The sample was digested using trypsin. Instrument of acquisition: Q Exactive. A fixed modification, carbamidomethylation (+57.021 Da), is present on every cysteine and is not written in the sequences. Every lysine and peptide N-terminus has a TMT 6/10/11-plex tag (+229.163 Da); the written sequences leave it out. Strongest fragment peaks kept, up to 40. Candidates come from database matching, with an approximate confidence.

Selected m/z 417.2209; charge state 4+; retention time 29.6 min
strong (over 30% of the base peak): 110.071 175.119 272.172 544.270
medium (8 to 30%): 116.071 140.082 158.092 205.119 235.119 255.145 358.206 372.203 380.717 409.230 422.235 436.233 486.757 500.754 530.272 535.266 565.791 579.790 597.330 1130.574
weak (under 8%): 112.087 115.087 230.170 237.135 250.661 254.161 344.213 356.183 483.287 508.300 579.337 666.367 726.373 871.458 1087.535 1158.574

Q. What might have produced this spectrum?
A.
1. NRNEQESAVHPR, 0.99

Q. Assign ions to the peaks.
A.
- 110.071: imm H
- 272.172: y2
- 175.119: y1
- 544.270: b7++
- 500.754: b6++
- 409.230: y3
- 372.203: b4++
- 255.145: y2-NH3
- 436.233: b5++
- 158.092: y1-NH3
- 535.266: b7-H2O++
- 579.790: b8++
- 205.119: y3++
- 597.330: b3-NH3
- 235.119: internal HP
- 1130.574: a8
- 726.373: b4-NH3
- 230.170: whole tag
- 254.161: y2-H2O
- 508.300: y4
- 483.287: b2-NH3
- 237.135: internal VH
- 579.337: y5
- 112.087: imm R-NH3
- 250.661: b2++
- 666.367: y6
- 1087.535: b7
- 871.458: b5
- 1158.574: b8
- 344.213: b1

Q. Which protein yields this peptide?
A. Drebrin-like protein (DBNL, Q9UJU6), residues 247 to 258.

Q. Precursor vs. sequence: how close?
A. The theoretical value, m/z 417.2209, yields a relative error of 0.0 ppm.

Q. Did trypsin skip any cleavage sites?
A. The sequence shows 1: after R2.